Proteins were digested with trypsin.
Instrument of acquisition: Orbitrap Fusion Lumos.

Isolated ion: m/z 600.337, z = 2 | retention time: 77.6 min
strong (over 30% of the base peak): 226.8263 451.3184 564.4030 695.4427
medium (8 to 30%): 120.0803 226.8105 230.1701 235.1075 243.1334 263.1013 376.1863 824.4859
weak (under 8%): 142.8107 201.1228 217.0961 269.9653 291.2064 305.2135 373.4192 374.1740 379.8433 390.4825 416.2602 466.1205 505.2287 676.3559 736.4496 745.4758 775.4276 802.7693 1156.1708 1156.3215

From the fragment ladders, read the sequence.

For the precursor at m/z 600.337 in charge state 2+, the neutral mass is 1198.659 Da.

Series: y; read from: C-terminus; start: water plus a proton (19.018):
y1 451.3184: +432.3006 = K(+304.21)
y2 564.4030: +113.0846 = L/I
y3 695.4427: +131.0397 = M
y4 824.4859: +129.0432 = E
Gap from the last y ion to MH+: 375.18 = a gap, not read here

b series, reading in from the N-terminus, initial value a proton (1.007):
b2 263.1013: +262.0940 = possibly D + F, or M + M
b3 376.1863: +113.0850 = L/I
b4 505.2287: +129.0424 = E
Spacing between the final b ion and MH+ minus water: 676.43 = a gap, not read here

What the steps support is [262.0940]LEMLK[+304.2071]; they leave the rest open. L is written for L/I.

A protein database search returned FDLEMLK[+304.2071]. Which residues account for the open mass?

FD accounts for the 262.0940 gap (calc. 262.095).
The whole peptide comes to 1198.659 Da, against 1198.659 measured.

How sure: very strong
Fragment matches: imm. F 120.0803, a2 235.1075, internal-LE 243.1334, b2 263.1013, tag ion 305.2135, internal-LEM 374.1740, b3 376.1863, y1 451.3184, b4 505.2287, y2 564.4030, y3 695.4427, y4 824.4859